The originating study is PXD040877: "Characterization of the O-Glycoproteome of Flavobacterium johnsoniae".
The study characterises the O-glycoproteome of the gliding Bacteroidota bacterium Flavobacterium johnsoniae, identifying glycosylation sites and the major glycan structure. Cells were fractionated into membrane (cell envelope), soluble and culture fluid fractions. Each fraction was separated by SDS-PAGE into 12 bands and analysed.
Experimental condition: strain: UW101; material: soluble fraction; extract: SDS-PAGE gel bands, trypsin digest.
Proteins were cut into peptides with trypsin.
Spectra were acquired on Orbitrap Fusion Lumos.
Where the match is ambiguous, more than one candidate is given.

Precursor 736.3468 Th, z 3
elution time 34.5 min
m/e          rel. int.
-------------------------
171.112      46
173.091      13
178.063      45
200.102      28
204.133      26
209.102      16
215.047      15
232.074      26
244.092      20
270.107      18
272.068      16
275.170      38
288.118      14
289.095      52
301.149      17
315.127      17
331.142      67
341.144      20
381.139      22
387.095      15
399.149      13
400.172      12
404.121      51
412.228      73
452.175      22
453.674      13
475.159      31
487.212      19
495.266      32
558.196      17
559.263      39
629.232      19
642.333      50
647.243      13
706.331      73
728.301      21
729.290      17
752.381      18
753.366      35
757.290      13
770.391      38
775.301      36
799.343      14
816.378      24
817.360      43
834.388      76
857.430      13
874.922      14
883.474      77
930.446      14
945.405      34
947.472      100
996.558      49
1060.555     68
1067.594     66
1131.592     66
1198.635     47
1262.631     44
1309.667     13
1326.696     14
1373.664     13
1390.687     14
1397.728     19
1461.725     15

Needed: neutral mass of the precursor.
Take the m/z, subtract 1.00728, multiply what remains by 3, and you get 2206.019 Da.

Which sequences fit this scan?
  VAC[+57.0215]QDATAQMALLQFM[+15.9949]HAGK, probability 99%

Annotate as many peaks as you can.
171.112 (b2), 173.091 (internal-AT), 200.102 (internal-AQ), 204.133 (y2), 209.102 (internal-HA), 232.074 (internal-AC[+57.0215]), 244.092 (internal-QD), 270.107 (internal-DAT-H2O), 275.170 (y3), 288.118 (internal-DAT), 289.095 (internal-C[+57.0215]Q), 301.149 (internal-TAQ), 315.127 (internal-QDA), 331.142 (b3), 404.121 (internal-C[+57.0215]QD), 412.228 (y4), 475.159 (internal-AC[+57.0215]QD), 495.266 (y5-CH4SO), 559.263 (y5), 642.333 (y6-CH4SO), 706.331 (y6), 728.301 (b7-H2O), 729.290 (b7-NH3), 770.391 (y7-CH4SO), 799.343 (b8-H2O), 834.388 (y7), 874.922 (y16^2), 883.474 (y8-CH4SO), 930.446 (y8-NH3), 945.405 (b9), 947.472 (y8), 996.558 (y9-CH4SO), 1060.555 (y9), 1067.594 (y10-CH4SO), 1131.592 (y10), 1198.635 (y11-CH4SO), 1262.631 (y11), 1326.696 (y12-CH4SO), 1390.687 (y12), 1397.728 (y13-CH4SO), 1461.725 (y13)

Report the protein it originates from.
Aconitate hydratase A (Fjoh_1952, A5FII8), residues 75 to 94.

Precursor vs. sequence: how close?
With a calculated m/z of 736.3517, the error comes to -6.7 ppm.

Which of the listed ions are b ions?
b2, b3 and b9.